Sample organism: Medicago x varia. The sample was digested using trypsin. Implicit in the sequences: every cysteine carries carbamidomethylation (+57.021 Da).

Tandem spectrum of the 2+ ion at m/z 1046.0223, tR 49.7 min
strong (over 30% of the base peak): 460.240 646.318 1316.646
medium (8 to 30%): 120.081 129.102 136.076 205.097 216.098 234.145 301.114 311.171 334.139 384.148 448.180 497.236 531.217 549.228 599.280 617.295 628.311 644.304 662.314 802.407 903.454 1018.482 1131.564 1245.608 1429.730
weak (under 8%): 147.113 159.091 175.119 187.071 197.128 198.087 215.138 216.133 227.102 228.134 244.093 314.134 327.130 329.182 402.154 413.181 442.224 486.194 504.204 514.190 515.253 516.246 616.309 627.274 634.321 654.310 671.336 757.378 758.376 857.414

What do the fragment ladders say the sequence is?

Converting the precursor at m/z 1046.0223 (2+) to neutral mass gives 2090.030 Da.

We read the y series from the C-terminus, starting from water plus a proton (19.018):
y1 147.113: +128.095 = K
y2 234.145: +87.032 = S
y4 460.240: +226.095 = possibly E + P
y5 646.318: +186.078 = W
y? 802.407: +156.089 = possibly R, or G + V
y? 903.454: +101.047 = T
y? 1018.482: +115.028 = D
y? 1131.564: +113.082 = L/I
y? 1245.608: +114.044 = N
y? 1316.646: +71.038 = A
y? 1429.730: +113.084 = L/I
Remainder from the last y ion to MH+: 661.31 = a gap, left open

Starting from a proton (1.007), the b series reads from the N-terminus:
b2 205.097: +204.090 = possibly F + G
b3 334.139: +129.042 = E
b4 448.180: +114.041 = N
b5 549.228: +101.048 = T
b6 662.314: +113.086 = L/I

From these steps alone: [204.090 Da]ENTLLANLDT[156.089 Da]W[226.095 Da]SK. L is written for L/I.

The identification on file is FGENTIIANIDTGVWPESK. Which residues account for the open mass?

Gap 204.090 -> FG (204.090)
Gap 156.089 -> GV (156.090)
Gap 226.095 -> PE (226.095)
Calculated mass 2090.032 Da; observed 2090.030 Da.

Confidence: confident, 99%
Peak assignments: 147.11 = y1, 234.15 = y2, 460.24 = y4, 646.32 = y5, 802.41 = y7, 903.45 = y8, 1018.48 = y9, 1131.56 = y10, 1245.61 = y11, 1316.65 = y12, 1429.73 = y13, 205.10 = b2, 334.14 = b3, 448.18 = b4, 549.23 = b5, 662.31 = b6, 129.10 = y1-H2O, 216.13 = y2-H2O, 442.22 = y4-H2O, 628.31 = y5-H2O, 531.22 = b5-H2O, 644.30 = b6-H2O, 758.38 = b7-NH3, 634.32 = a6, 187.07 = internal-GE, 197.13 = internal-TI-H2O, 198.09 = internal-NT-H2O, 215.14 = internal-TI, 216.10 = internal-NT, 227.10 = internal-PE, 228.13 = internal-NI, 244.09 = internal-EN, 301.11 = internal-GEN, 311.17 = internal-NTI-H2O, 314.13 = internal-PES, 329.18 = internal-NTI, 413.18 = internal-WPE, 120.08 = immonium F, 159.09 = immonium W